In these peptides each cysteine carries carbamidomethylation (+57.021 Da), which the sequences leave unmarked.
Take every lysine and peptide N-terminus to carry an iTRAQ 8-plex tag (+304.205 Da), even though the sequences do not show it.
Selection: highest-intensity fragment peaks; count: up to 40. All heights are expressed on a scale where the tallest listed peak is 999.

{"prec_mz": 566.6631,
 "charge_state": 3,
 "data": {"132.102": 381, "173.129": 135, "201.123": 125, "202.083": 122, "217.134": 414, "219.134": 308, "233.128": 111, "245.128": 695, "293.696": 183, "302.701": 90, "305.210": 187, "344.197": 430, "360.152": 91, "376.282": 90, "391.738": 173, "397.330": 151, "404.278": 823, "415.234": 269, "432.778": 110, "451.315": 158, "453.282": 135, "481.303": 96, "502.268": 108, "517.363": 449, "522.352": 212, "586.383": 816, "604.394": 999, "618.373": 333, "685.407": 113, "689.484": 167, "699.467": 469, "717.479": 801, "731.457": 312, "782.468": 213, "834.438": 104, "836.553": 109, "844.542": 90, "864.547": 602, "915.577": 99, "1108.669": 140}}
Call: VLSLFPFVASNSI
Confidence in the match: 0.99
Modifications: only the fixed ones | Elemental formula: C74[13C]7H128N17[15N]O21 | Error: -1.9 ppm | Bond coverage: 8 of 12 | Protein's organism: Phaeodactylum tricornutum | Neutral mass: 1696.967 Da
Labelled peaks:
132.102 y(1)
219.134 y(2)
834.438 y(8)
404.278 b(1)
517.363 b(2)
604.394 b(3)
717.479 b(4)
864.547 b(5)
1108.669 b(7)
201.123 y(2)-18
586.383 b(3)-18
699.467 b(4)-18
376.282 a(1)
689.484 a(4)
836.553 a(5)
202.083 int. SN
217.134 int. FP-28
245.128 int. FP
344.197 int. PFV
360.152 int. ASNS
415.234 int. PFVA
502.268 int. PFVAS
305.210 intact tag

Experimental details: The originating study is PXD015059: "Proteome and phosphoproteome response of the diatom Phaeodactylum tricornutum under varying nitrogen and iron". Derived from Phaeodactylum tricornutum. Sample details: material: cells. The digestion used trypsin. Instrument of acquisition: LTQ Orbitrap Velos.